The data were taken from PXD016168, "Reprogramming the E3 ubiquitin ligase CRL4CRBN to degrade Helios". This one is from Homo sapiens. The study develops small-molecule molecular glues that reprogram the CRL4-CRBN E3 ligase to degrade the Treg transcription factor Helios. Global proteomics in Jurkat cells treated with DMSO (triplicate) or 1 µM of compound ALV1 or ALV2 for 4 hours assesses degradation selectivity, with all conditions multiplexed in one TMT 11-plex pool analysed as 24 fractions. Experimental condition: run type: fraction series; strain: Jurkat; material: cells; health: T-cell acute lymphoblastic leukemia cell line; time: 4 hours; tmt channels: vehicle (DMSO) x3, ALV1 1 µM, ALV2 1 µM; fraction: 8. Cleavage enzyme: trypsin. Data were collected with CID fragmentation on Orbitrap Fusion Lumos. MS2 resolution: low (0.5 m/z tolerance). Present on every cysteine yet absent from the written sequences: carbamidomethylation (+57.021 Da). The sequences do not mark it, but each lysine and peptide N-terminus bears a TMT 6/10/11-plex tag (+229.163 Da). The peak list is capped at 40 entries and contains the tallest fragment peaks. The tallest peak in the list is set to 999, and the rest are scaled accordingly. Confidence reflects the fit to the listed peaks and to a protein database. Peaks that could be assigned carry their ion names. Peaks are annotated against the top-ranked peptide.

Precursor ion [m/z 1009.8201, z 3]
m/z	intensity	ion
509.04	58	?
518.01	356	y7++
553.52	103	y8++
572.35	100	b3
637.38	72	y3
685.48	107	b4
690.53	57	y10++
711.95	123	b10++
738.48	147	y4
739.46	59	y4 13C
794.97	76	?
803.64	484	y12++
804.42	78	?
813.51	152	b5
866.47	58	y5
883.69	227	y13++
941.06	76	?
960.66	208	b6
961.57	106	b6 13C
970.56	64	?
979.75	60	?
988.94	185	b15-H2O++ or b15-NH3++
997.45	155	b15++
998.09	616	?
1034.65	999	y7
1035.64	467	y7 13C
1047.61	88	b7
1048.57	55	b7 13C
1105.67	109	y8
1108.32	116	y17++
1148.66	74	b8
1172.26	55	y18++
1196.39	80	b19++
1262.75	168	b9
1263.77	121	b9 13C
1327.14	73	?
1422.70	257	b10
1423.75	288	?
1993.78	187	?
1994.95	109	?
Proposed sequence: NEVLQFSTNCPECNAPAQTNM[Oxidation]K
Probability: 99%
Could also be: -
Modified residues: oxidation on M21
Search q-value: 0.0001
Protein's organism: Homo sapiens
Stretches of unproven order: N1-V3, P11-E12, C13-N14, P16-A17, N20-K22